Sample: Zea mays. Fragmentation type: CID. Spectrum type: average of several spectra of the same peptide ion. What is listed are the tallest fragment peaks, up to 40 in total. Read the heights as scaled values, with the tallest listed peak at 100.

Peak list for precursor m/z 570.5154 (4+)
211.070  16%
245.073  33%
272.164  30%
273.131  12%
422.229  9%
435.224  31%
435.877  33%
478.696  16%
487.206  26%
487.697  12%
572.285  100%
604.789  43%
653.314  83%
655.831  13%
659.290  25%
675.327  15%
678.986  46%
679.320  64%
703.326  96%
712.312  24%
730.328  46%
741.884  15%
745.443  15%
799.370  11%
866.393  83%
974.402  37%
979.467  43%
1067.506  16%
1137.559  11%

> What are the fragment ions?
272.164 y2 +PR; 435.224 y3 +Y; 572.285 y4 +H; 703.326 y5 +M; 866.393 y6 +Y; 979.467 y7 +L; 604.789 y10^2+ +AAS; 653.314 y11^2+ +P; 435.877 y11^3+; 678.986 y18^3+; 245.073 b2 +DE; 974.402 b9; 487.697 b9^2+; 478.696 b9-H2O^2+; 679.320 y18^3+ M+1

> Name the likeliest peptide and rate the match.
DEAGDKDKDPAASLYMHYPR
Estimated confidence: 0.99

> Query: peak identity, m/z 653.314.
What appears at m/z 653.314 is y11^2+, namely the last 11 residues (PAASLYMHYPR), charge 2+.

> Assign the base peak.
The peak at m/z 572.285 belongs to y4, i.e. the last 4 residues (HYPR), charge 1+.